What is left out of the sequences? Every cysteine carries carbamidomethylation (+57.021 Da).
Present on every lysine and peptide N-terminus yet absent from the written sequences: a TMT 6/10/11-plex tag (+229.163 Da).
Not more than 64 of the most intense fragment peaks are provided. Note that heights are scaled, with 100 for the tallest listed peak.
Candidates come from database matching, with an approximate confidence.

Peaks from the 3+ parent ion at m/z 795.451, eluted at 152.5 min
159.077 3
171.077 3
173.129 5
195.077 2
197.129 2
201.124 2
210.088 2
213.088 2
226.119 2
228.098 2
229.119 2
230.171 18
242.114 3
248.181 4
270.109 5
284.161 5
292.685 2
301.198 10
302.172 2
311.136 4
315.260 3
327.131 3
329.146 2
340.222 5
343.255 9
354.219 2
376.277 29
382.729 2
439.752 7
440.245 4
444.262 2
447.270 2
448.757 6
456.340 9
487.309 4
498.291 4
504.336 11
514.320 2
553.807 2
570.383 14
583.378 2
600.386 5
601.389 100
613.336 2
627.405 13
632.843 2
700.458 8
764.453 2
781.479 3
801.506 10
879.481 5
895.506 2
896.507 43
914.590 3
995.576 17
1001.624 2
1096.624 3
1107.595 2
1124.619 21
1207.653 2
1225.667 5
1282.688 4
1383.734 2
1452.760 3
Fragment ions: internal TG (159.077); internal SI-CO (173.129); internal VP (197.129); internal SI (201.124); internal PQ (226.119); internal VE (229.119); cleaved tag (230.171); internal PGD (270.109); internal TSI-H2O (284.161); y3-NH3^2 (292.685); y3^2 (301.198); internal TSI (302.172); a1 (315.260); internal GPGD (327.131); b1 (343.255); y1 (376.277); b2 (456.340); y2-NH3 (487.309); y2 (504.336); b3 (570.383); y3-H2O (583.378); y3 (601.389); b4 (627.405); y4 (700.458); b6-NH3 (764.453); b6 (781.479); y5 (801.506); y15^2 (879.481); b7 (896.507); y6 (914.590); b8 (995.576); y7 (1001.624); a9 (1096.624); b9-NH3 (1107.595); b9 (1124.619); b10-H2O (1207.653); b10 (1225.667); b11 (1282.688); b12 (1383.734); b13-H2O (1452.760)
Top candidate: LLNGPGDVETGTSITVPQK
Posterior probability: 99%
Modifications: only the fixed ones
Chemical formula: C99[13C]8H180N24[15N]2O34
Calculated mass: 2383.3364 Da
Intensity explained: 85%
Cleavages seen: 17 of 18
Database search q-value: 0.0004
Protein match: Putative divalent cation/proton antiporter TMEM165 (TMEM165, Q9HC07)
Location: 209-227
Species: Homo sapiens
Measured neutral mass: 2383.331 Da
Residues whose order the peaks leave open: P5-G6

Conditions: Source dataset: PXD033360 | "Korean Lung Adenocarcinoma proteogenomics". Sampled organism(s): Homo sapiens. The sample: material: lung tissue; clinical group: never-smoker lung adenocarcinoma without EGFR or ALK alteration; extract: tryptic peptides, high-pH reversed-phase fraction, global proteome; fraction: 2. Proteins were proteolysed with trypsin. Spectra were recorded on Q Exactive using HCD fragmentation.